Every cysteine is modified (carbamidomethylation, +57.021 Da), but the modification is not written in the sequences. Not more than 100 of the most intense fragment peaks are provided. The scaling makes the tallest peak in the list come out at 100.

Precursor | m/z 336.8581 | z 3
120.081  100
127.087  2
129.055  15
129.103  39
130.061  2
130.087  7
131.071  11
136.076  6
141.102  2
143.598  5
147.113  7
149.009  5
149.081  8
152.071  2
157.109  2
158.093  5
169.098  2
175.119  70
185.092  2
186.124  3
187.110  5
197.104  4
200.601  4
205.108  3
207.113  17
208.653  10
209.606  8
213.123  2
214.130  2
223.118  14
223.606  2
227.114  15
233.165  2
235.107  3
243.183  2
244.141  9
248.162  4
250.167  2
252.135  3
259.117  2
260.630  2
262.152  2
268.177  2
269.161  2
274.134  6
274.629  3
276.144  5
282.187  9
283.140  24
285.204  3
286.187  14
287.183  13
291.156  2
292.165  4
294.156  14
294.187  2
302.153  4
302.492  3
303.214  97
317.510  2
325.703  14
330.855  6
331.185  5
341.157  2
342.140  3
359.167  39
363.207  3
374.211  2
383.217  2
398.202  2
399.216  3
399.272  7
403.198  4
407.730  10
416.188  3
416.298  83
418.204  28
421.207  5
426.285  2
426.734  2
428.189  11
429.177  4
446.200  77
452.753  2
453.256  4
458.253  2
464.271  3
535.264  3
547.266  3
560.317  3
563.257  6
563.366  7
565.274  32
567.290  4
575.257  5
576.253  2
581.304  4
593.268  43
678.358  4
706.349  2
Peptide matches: {"SRDSFLKR": 0.99}
Modifications: none | Molecular formula: C43H73N15O13 | Calculated mass: 1007.5512 Da | Precursor error: +1.2 ppm | Explained intensity: 70% | Protein match: Large ribosomal subunit protein eL21 (Rpl21, O09167) | Protein positions: 101-108 | Protein's organism: Mus musculus | Neutral mass: 1007.552 Da
Peak annotations: 120.08 [Imm-F], 143.60 [y_2-NH3 2+], 157.11 [y_1-H2O], 158.09 [y_1-NH3], 175.12 [y_1], 207.11 [internal SF-CO], 208.65 [y_3 2+], 223.61 [b_4 2+], 227.11 [b_2-NH3], 235.11 [internal SF], 244.14 [b_2], 282.19 [y_4 2+], 285.20 [y_2-H2O], 286.19 [y_2-NH3], 303.21 [y_2], 325.70 [y_5 2+], 330.86 [precursor-H2O 3+], 331.19 [precursor-NH3 3+], 341.16 [b_3-H2O], 342.14 [b_3-NH3], 359.17 [b_3], 374.21 [y_6-H2O 2+], 383.22 [y_6 2+], 399.27 [y_3-NH3], 416.30 [y_3], 418.20 [a_4], 428.19 [b_4-H2O], 429.18 [b_4-NH3], 446.20 [b_4], 452.75 [y_7-NH3 2+], 563.37 [y_4], 565.27 [a_5], 575.26 [b_5-H2O], 593.27 [b_5], 678.36 [a_6], 706.35 [b_6]

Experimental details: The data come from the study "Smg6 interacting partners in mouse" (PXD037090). Species: Mus musculus. Experimental condition: material: testis lysate; treatment: immunoprecipitation with anti-SMG6. Digestion: trypsin. Which instrument and fragmentation? LTQ Orbitrap Elite and HCD.